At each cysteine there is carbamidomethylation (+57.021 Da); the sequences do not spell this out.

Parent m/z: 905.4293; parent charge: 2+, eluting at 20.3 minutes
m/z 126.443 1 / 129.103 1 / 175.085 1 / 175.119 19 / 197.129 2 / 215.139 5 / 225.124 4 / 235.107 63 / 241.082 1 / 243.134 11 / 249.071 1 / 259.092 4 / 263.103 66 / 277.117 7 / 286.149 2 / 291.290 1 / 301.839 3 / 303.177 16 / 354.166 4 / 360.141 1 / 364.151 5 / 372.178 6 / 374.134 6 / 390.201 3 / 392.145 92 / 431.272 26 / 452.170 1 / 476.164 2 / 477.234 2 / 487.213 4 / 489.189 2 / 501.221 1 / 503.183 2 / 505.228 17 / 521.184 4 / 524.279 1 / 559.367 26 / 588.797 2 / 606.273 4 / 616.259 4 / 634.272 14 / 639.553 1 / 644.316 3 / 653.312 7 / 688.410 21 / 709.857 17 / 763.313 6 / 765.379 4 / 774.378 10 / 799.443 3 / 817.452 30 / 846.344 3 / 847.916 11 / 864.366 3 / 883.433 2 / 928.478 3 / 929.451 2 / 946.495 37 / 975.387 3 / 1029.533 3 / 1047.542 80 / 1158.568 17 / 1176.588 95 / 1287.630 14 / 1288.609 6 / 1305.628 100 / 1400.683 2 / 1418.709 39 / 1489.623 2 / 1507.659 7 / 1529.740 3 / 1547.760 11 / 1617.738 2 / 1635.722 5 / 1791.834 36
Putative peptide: DFELEETEEEKKQR
Match confidence: near certain
Mods: none; Molecular formula: C76H120N20O31; Share of listed intensity explained: 91%; Taxon: Sordaria macrospora; Measured neutral mass: 1808.844 Da; Residues whose order the peaks leave open: none
Explained peaks: 1305.628 is y10 | 1176.588 is y9 | 392.145 is b3 | 1047.542 is y8 | 263.103 is b2 | 235.107 is a2 | 1418.709 is y11 | 946.495 is y7 | 817.452 is y6 | 431.272 is y3 | 559.367 is y4 | 688.410 is y5 | 175.119 is y1 | 505.228 is b4 | 709.857 is y11^2+ | 1158.568 is y9-H2O | 303.177 is y2 | 634.272 is b5 | 243.134 is internal EL | 1547.760 is y12 | 847.916 is y13^2+ | 774.378 is y12^2+ | 653.312 is y10^2+ | 277.117 is internal FE | 372.178 is internal ELE | 763.313 is b6 | 374.134 is b3-H2O | 1288.609 is y10-NH3 | 215.139 is internal EL-CO | 364.151 is a3 | 225.124 is internal EL-H2O | 259.092 is internal EE | 487.213 is b4-H2O | 606.273 is a5 | 616.259 is b5-H2O | 354.166 is internal ELE-H2O | 765.379 is y12-H2O^2+ | 644.316 is y10-H2O^2+ | 846.344 is b7-H2O | 1529.740 is y12-H2O | 928.478 is y7-H2O | 975.387 is b8-H2O | 1029.533 is y8-H2O | 799.443 is y6-H2O | 390.201 is internal FEL | 864.366 is b7 | 588.797 is y9^2+ | 1617.738 is b13-H2O | 477.234 is a4 | 286.149 is y2-NH3 | 524.279 is y8^2+ | 501.221 is internal ELEE | 241.082 is internal EE-H2O | 360.141 is internal EET

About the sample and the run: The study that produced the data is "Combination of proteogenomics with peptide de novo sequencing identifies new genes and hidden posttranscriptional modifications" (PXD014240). Origin (species): Sordaria macrospora. Proteolysis was carried out with trypsin.